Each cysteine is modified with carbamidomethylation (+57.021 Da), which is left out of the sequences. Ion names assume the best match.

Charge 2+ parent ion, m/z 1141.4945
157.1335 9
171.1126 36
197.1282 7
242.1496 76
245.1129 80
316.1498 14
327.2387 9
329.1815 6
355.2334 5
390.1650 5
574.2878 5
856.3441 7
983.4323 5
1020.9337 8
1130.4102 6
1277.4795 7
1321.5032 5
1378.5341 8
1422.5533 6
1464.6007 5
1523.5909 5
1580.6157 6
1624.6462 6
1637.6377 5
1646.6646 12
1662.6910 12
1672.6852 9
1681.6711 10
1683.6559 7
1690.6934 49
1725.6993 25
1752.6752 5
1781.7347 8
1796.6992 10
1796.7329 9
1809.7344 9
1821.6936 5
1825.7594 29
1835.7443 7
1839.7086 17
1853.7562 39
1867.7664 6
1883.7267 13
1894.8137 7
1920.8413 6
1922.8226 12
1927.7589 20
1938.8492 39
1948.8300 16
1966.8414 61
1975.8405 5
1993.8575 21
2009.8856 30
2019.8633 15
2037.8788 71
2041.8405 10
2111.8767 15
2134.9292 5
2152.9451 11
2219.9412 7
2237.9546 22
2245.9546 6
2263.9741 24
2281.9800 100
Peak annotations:
mz,ion
245.1129,y2
316.1498,y3
856.3441,y7
1321.5032,y11
1422.5533,y12
1523.5909,y13
1624.6462,y14
1725.6993,y15
1927.7589,y17
2111.8767,y19
171.1126,b2
242.1496,b3
355.2334,b4
1690.6934,b16
1853.7562,b17
1966.8414,b18
2037.8788,b19
2134.9292,b20
574.2878,y5-18
1672.6852,b16-18
1835.7443,b17-18
1948.8300,b18-18
2019.8633,b19-18
327.2387,a4
1662.6910,a16
1825.7594,a17
1938.8492,a18
2009.8856,a19
2281.9800,precursor
Putative peptide: GIAISDTTTTFCGTPEYLAPE plus a calcium ion in place of two protons (+37.947 Da), site not determined
Conf.: fairly confident
Taxon: Homo sapiens

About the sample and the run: Species sampled: Homo sapiens. The sample: strain: HEK 293T cells (expression host); material: purified recombinant Sgk3 protein; extract: GluC digest. Digestion protease: Glu-C. Instrument of acquisition: Q Exactive. These are deconvoluted peaks, so an ion of higher charge, the precursor included, can appear at its 1+ m/z.